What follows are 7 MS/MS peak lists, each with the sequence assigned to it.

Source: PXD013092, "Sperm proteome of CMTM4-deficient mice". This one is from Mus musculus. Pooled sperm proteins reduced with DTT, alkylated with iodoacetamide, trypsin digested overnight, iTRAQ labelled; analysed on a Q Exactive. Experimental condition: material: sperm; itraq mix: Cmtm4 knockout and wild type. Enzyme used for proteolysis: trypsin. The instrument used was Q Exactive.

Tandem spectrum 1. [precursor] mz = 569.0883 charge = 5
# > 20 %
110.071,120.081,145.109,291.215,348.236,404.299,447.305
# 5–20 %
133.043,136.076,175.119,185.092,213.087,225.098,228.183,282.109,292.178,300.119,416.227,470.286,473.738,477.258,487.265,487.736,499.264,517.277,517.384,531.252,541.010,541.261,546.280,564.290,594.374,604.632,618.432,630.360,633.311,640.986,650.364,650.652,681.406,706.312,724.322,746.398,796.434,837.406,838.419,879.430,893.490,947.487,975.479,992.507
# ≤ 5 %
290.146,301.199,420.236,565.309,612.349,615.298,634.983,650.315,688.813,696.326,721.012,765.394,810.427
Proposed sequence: (+144.10)-FQGSC(+57.02)LHSWEYK(+144.10)HPDSFVGK(+144.10)
Estimated probability: 0.99
Alternatives: n/a
Mods: an iTRAQ 4-plex tag on the N-terminus, carbamidomethylation on C5, an iTRAQ 4-plex tag on K12 and an iTRAQ 4-plex tag on K20 | Cleavages seen: 17 of 19
Annotation: {"y2": 348.236, "immonium H": 110.071, "y3": 447.305, "y1": 291.215, "immonium F": 120.081, "intact tag": 145.109, "b5": 724.322, "y5": 681.406, "internal-PD": 213.087, "b6": 837.406, "b7++": 487.736, "b12+++": 604.632, "b8++": 531.252, "internal-PDS": 300.119, "y7": 893.490, "b4": 564.290, "immonium Y": 136.076, "y4": 594.374, "b4-H2O": 546.280, "b13+++ M+1": 650.652, "b5-H2O": 706.312, "internal-PDS-H2O": 282.109, "y6": 796.434, "immonium C(cam)": 133.043, "b3": 477.258, "b1": 292.178, "internal-PD-CO": 185.092, "internal-HS": 225.098, "b13+++": 650.315, "b10++": 688.813, "a5": 696.326, "b2": 420.236, "b15+++": 721.012, "internal-EYK(+144.10)": 565.309}

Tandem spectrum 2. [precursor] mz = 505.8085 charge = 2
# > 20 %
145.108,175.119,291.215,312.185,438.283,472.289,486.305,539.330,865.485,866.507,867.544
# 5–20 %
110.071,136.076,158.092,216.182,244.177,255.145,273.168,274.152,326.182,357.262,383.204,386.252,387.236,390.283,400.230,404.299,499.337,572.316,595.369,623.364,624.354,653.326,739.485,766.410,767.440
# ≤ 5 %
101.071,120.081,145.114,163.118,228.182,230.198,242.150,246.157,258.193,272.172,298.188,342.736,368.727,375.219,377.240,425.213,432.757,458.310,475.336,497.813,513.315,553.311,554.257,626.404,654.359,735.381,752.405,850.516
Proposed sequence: (+144.10)-VIDPVAPR
Estimated probability: 0.99
Alternatives: n/a
Mods: an iTRAQ 4-plex tag on the N-terminus | Cleavages seen: 5 of 7
Annotation: {"y5": 539.330, "intact tag": 145.108, "y1": 175.119, "b3": 472.289, "b1": 244.177, "y2-NH3": 255.145, "y7": 767.440, "a1": 216.182, "y1-NH3": 158.092, "b2": 357.262, "y3-NH3": 326.182, "y2": 272.172, "y6": 654.359, "y7-H2O++": 375.219}

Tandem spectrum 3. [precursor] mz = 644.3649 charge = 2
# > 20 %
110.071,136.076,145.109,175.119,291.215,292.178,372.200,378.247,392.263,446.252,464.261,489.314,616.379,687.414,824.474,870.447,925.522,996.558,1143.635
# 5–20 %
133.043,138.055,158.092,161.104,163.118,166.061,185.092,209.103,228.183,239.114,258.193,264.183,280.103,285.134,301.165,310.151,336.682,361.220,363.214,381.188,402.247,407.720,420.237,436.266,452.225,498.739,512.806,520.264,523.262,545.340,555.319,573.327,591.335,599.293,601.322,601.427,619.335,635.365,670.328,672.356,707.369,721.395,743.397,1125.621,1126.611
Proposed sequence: (+144.10)-FATHAAALSVR
Estimated probability: 0.99
Alternatives: n/a
Mods: an iTRAQ 4-plex tag on the N-terminus | Cleavages seen: 9 of 10
Annotation: {"intact tag": 145.109, "immonium H": 110.071, "y1": 175.119, "y10": 996.558, "y7": 687.414, "y8": 824.474, "y9": 925.522, "b3-H2O": 446.252, "y6": 616.379, "b1": 292.178, "b3": 464.261, "b6++": 372.200, "y1-NH3": 158.092, "a1": 264.183, "b7++": 407.720, "a4": 573.327, "precursor-H2O++": 635.365, "y5": 545.340, "a3": 436.266, "b4": 601.322, "b5++": 336.682, "b5": 672.356, "internal-ATHA": 381.188, "b2": 363.214, "internal-ATH": 310.151, "b6": 743.397, "y3": 361.220, "internal-TH": 239.114, "internal-HA": 209.103}

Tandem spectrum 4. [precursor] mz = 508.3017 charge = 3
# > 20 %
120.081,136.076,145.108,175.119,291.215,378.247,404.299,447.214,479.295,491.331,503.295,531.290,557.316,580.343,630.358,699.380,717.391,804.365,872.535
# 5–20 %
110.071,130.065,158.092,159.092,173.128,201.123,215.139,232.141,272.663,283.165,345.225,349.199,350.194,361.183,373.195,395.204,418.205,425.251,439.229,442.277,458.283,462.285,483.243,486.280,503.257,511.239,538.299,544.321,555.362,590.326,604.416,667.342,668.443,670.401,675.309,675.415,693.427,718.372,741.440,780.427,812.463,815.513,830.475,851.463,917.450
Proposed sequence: (+144.10)-TDGLVSLLTTSK(+144.10)
Estimated probability: 0.99
Alternatives: n/a
Mods: an iTRAQ 4-plex tag on the N-terminus and an iTRAQ 4-plex tag on K12 | Cleavages seen: 10 of 11
Annotation: {"y1": 291.215, "b4": 531.290, "b6-H2O": 699.380, "y4": 580.343, "y2": 378.247, "y3": 479.295, "b6": 717.391, "b5": 630.358, "a4": 503.295, "intact tag": 145.108, "b7-H2O": 812.463, "b3": 418.205, "y5": 693.427, "b7": 830.475, "y5-H2O": 675.415, "b2": 361.183}

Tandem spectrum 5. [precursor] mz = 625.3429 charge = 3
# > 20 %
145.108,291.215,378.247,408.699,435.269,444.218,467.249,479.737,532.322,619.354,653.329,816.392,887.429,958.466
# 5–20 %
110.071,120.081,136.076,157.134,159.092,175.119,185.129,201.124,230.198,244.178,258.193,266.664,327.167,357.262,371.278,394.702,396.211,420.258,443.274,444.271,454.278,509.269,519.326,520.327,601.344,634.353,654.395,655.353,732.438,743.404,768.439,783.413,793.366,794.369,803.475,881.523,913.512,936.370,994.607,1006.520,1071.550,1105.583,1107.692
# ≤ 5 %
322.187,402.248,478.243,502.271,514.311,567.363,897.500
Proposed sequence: (+144.10)-HNAWYAALALSPGSK(+144.10)
Estimated probability: 0.99
Alternatives: n/a
Mods: an iTRAQ 4-plex tag on the N-terminus and an iTRAQ 4-plex tag on K15 | Cleavages seen: 13 of 14
Annotation: {"y4": 532.322, "b6++": 444.218, "y1": 291.215, "b5++": 408.699, "b7": 958.466, "y5": 619.354, "y3": 435.269, "b4": 653.329, "b7++": 479.737, "b6": 887.429, "b5": 816.392, "b3": 467.249, "intact tag": 145.108, "y2": 378.247, "immonium Y": 136.076, "y4++": 266.664, "immonium H": 110.071, "b4++": 327.167, "y6": 732.438, "y5-H2O": 601.344, "y7": 803.475, "internal-AL": 185.129, "internal-LS": 201.124, "immonium W": 159.092, "b2": 396.211, "internal-AL-CO": 157.134, "b8": 1071.550, "y4-H2O": 514.311}

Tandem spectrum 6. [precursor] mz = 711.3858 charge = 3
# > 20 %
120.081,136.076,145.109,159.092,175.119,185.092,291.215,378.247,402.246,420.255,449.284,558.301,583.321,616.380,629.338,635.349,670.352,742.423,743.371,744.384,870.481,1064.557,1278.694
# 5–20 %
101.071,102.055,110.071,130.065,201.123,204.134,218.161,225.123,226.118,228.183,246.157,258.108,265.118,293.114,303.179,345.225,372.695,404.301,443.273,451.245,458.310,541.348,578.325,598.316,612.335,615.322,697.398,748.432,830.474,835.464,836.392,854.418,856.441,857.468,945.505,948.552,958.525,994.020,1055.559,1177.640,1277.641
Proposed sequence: (+144.10)-GLQDALQGQELSLGEASK(+144.10)
Estimated probability: 0.99
Alternatives: n/a
Mods: an iTRAQ 4-plex tag on the N-terminus and an iTRAQ 4-plex tag on K18 | Cleavages seen: 14 of 17
Annotation: {"y1": 291.215, "b5": 629.338, "y5": 635.349, "intact tag": 145.109, "b4": 558.301, "b6": 742.423, "y2": 378.247, "y3": 449.284, "b7": 870.481, "y7": 835.464, "y6": 748.432, "y4": 578.325, "b3": 443.273, "immonium Q": 101.071, "immonium E": 102.055, "b9": 1055.559, "internal-GEA": 258.108, "y8": 948.552}

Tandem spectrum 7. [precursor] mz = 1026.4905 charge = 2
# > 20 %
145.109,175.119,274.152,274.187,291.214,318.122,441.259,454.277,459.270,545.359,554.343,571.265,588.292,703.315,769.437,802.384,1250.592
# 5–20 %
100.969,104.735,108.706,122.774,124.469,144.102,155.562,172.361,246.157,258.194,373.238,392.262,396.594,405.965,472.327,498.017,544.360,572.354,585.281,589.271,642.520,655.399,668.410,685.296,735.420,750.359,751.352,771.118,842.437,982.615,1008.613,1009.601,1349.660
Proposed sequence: (+144.10)-ESGGNNVTGNVQYPGVC(+57.02)R
Estimated probability: 0.90
Alternatives: n/a
Mods: an iTRAQ 4-plex tag on the N-terminus and carbamidomethylation on C17 | Cleavages seen: 7 of 17
Annotation: {"y5": 588.292, "b6": 703.315, "intact tag": 145.109, "b5-H2O": 571.265, "y1": 175.119, "b7": 802.384, "y11": 1250.592, "y2-NH3": 318.122, "b1": 274.152, "a1": 246.157, "b5": 589.271, "y12": 1349.660, "y6": 751.352, "b6-H2O": 685.296}